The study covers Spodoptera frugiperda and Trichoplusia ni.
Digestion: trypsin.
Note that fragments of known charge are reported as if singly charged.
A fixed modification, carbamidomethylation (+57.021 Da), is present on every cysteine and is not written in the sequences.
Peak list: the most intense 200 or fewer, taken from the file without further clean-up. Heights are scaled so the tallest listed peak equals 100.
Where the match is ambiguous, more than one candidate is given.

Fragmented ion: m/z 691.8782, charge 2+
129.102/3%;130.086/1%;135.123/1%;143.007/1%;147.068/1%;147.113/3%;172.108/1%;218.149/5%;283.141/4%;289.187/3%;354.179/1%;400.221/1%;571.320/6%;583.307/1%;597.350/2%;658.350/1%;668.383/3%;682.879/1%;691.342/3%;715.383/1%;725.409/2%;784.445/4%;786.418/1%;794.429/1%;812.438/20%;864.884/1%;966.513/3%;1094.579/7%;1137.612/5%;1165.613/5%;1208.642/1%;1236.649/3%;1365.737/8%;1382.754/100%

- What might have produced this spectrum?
  RAAGAAVAGSPGQAAK, 0.99

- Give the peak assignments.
  - y1-H2O, 129.10
- y1-NH3, 130.09
- y1, 147.11
- y2, 218.15
- internal PGQ, 283.14
- y3, 289.19
- internal PGQA, 354.18
- y4-NH3, 400.22
- y6, 571.32
- b14^2+, 583.31
- b7, 597.35
- y7, 658.35
- b8, 668.38
- precursor-H2O^2+, 682.88
- y8, 715.38
- b9, 725.41
- a10, 784.45
- y9, 786.42
- b10-H2O, 794.43
- b10, 812.44
- b12, 966.51
- b13, 1094.58
- y14-H2O, 1137.61
- b14, 1165.61
- y15-H2O, 1208.64
- b15, 1236.65
- precursor, 1382.75

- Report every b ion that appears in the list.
  b7, b8, b9, b10, b12, b13, b14 and b15.

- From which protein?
  SWI/SNF-related matrix-associated actin-dependent regulator of chromatin subfamily E member 1-like isoform X1 (LOC113500358, A0A7E5W8B8, Trichoplusia ni), residues 88 to 103.

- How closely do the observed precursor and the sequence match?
  The mass error is -0.6 ppm, as the calculated m/z is 691.8786.